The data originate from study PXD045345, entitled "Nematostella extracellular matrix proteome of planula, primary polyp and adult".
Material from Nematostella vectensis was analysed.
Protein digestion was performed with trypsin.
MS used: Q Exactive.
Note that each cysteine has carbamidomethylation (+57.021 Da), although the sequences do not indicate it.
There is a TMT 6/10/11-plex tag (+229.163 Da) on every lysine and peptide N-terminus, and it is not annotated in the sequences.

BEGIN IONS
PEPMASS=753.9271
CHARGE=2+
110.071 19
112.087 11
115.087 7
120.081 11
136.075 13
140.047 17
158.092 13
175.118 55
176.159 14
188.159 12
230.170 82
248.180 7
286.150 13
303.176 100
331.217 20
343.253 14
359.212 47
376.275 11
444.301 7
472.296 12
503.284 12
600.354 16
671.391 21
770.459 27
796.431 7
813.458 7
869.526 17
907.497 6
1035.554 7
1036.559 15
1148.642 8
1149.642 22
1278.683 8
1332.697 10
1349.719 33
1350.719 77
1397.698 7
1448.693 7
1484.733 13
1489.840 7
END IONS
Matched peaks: y1 +R = 175.118; y8 = 907.497; y9 +Q = 1035.554; y10 +I = 1148.642; b1 +E = 359.212; b2 +I = 472.296; b3 +Q = 600.354; b4 +A = 671.391; b5 +V = 770.459; b6 +V = 869.526; y1-17 = 158.092; a1 = 331.217; a2 = 444.301; immonium R-17 = 112.087; immonium Y = 136.075; cleaved tag = 230.170
ID: EIQAVVVNSYR, probability 99%
Modified residues: only the fixed ones
Formula: C64[13C]4H112N17[15N]O20
Theoretical neutral mass: 1505.8405 Da
Bonds covered: 7 of 10
Neutral mass: 1505.840 Da
Stretches of unproven order: V7-Y10